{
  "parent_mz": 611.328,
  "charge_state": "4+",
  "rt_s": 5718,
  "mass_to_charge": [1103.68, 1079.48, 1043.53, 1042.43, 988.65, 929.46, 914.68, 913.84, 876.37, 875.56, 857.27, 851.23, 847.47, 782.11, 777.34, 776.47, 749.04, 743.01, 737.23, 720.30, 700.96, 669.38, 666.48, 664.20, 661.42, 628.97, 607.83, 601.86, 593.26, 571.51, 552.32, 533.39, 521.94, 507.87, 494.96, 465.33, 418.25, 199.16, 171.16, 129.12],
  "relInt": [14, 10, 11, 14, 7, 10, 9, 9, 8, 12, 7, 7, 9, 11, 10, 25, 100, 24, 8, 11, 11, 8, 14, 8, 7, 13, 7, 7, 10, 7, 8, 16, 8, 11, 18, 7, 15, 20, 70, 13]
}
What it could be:
1) VVSGGTDNHLFLVDLVDKN[Deamidated]LTGK (98%)
Mods: deamidation on N19
Intensity explained: 65%
Backbone bonds with an ion: 13 of 22
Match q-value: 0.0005
Precursor neutral mass: 2441.283 Da
Labelled peaks: 749.04 = y21^3, 171.16 = a2, 776.47 = y7, 199.16 = b2, 494.96 = y9^2, 533.39 = y5, 418.25 = y4, 1103.68 = y10, 129.12 = y1-H2O, 875.56 = y8, 782.11 = y22^3, 700.96 = y19^3, 777.34 = y7 M+1, 1079.48 = y20^2, 876.37 = y8 M+1, 552.32 = y10^2, 988.65 = y9, 661.42 = y6, 601.86 = y11^2, 857.27 = y15^2

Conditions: Digest: trypsin. Mass spectrometer Orbitrap Fusion, fragmentation HCD. Fragment masses are of low resolution, good to about 0.5 m/z.